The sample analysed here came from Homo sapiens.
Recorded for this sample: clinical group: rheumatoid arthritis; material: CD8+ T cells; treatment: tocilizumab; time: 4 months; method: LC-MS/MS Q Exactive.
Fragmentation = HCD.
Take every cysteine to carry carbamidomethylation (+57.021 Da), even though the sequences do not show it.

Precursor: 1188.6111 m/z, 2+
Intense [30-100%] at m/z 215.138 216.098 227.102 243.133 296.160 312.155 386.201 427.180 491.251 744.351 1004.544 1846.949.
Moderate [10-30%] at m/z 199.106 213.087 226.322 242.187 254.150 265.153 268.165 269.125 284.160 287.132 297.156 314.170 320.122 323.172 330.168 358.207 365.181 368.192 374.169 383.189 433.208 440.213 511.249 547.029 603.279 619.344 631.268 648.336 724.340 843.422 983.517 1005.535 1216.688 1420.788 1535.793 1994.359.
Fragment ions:
| m/z | ion |
|---|---|
| 265.153 | y2 |
| 491.251 | y4 |
| 619.344 | y5 |
| 1004.544 | y10 |
| 1216.688 | y12 |
| 1420.788 | y14 |
| 1535.793 | y15 |
| 1846.949 | y18 |
| 243.133 | b2 |
| 314.170 | b3 |
| 296.160 | b3-H2O |
| 383.189 | b4-H2O |
| 511.249 | b5-H2O |
| 215.138 | a2 |
| 199.106 | int. PE-CO |
| 213.087 | int. PD |
| 216.098 | int. SQ |
| 227.102 | int. PE |
| 242.187 | int. LK |
| 269.125 | int. ASQ-H2O |
| 287.132 | int. ASQ |
| 312.155 | int. PDV |
| 320.122 | int. DGF |
| 374.169 | int. PEF |
| 427.180 | int. PDVD |
| 433.208 | int. DGFL |
| 440.213 | int. QPDV |
| 631.268 | int. PDVDGF |
Sequence: ELASQPDVDGFLVGGASLKPEFV picked at isotope +1 [high]
Elemental formula: C108H167N25O35
Calculated mass: 2374.2056 Da
Bonds covered: 10 of 22
Precursor neutral mass: 2375.208 Da (M+1 peak)
Order not fixed by the main ion series: E1-L2, S4-Q5, P6-V8, G10-F11, L12-V13, G14-L18, P20-E21, F22-V23